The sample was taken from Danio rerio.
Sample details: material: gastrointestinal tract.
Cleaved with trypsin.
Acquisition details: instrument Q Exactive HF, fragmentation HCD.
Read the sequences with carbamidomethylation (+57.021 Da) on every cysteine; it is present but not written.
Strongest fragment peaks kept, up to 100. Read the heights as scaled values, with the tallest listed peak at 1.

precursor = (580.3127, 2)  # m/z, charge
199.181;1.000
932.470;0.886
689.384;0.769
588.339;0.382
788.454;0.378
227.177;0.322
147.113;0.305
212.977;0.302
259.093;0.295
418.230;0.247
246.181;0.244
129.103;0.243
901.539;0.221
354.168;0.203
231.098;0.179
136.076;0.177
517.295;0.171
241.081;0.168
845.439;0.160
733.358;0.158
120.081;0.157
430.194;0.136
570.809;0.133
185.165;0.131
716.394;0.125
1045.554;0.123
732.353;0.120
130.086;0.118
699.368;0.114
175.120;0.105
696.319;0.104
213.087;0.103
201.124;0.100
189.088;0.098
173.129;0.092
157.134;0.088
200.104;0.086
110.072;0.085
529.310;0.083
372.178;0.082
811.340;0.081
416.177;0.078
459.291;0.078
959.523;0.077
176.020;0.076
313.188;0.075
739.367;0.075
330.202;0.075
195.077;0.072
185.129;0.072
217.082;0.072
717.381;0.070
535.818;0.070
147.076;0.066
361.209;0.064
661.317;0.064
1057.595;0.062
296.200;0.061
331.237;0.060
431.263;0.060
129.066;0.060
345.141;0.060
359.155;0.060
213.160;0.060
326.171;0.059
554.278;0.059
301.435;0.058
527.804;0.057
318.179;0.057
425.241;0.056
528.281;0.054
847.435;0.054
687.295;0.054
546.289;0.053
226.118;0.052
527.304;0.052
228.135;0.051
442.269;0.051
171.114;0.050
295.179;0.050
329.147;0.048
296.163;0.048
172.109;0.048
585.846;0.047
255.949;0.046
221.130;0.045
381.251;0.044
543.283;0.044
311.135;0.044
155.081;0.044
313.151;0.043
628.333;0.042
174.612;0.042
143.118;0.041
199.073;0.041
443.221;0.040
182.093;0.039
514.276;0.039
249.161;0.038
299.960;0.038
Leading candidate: EELVTEQAIK
Confidence: good
Not ruled out: EELVTEQALK (speculative)
Formula: C50H86N12O19
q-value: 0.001
Observed mass: 1158.611 Da
Order taken from the database: A8-I9
Matched peaks, taking the likeliest candidate: 689.384 is y6, 588.339 is y5, 788.454 is y7, 147.113 is y1, 259.093 is b2, 129.103 is y1-18, 901.539 is y8, 354.168 is b3-18, 231.098 is a2, 241.081 is b2-18, 430.194 is internal TEQA, 130.086 is y1-17, 372.178 is b3, 459.291 is y4, 331.237 is y3, 359.155 is internal TEQ, 554.278 is b5-18, 442.269 is y4-17, 329.147 is internal EQA, 311.135 is internal EQA-18
Probable second peptide in the scan: QALIANDLGNK (2+, m/z 578.82): 200.104 is b2, 313.188 is b3, 318.179 is y3, 431.263 is y4, 546.289 is y5